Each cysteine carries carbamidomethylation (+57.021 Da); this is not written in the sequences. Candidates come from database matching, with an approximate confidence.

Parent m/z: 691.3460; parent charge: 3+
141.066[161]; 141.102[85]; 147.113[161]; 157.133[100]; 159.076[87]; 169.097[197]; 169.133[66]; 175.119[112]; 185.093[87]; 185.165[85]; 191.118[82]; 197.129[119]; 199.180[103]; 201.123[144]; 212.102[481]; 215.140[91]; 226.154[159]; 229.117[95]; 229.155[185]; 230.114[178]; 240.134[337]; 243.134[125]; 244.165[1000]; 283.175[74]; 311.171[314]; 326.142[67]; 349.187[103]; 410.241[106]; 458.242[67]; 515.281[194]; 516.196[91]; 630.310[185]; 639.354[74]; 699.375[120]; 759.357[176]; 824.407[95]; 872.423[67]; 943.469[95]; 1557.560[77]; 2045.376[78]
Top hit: GTAFPAAAVAGGSAAIEDGVDPK
P(correct): 0.90
Modified residues: none
Calculated monoisotopic mass: 2071.0222 Da
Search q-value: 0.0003
Protein: Probable electron transfer flavoprotein subunit alpha (MMYC01_200105, A0A150ASU2)
Protein positions: 186-208
Measured neutral mass: 2071.016 Da
Matched peaks: {"b2-H2O": 141.066, "internal PA-CO": 141.102, "y1": 147.113, "b2": 159.076, "internal PA": 169.097, "b3-H2O": 212.102, "internal IE-CO": 215.140, "y2-H2O": 226.154, "b3": 230.114, "internal PAA": 240.134, "internal IE": 243.134, "y2": 244.165, "internal PAAA": 311.171, "internal PAAAV": 410.241, "y5": 515.281, "y6": 630.310, "y7": 759.357, "y9": 943.469}

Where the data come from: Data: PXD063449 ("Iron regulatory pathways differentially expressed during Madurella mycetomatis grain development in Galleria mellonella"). The material is from Madurella mycetomatis. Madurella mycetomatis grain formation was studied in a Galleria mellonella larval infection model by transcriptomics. The digestion used trypsin. Instrument used: Q Exactive. Fragmentation used: HCD.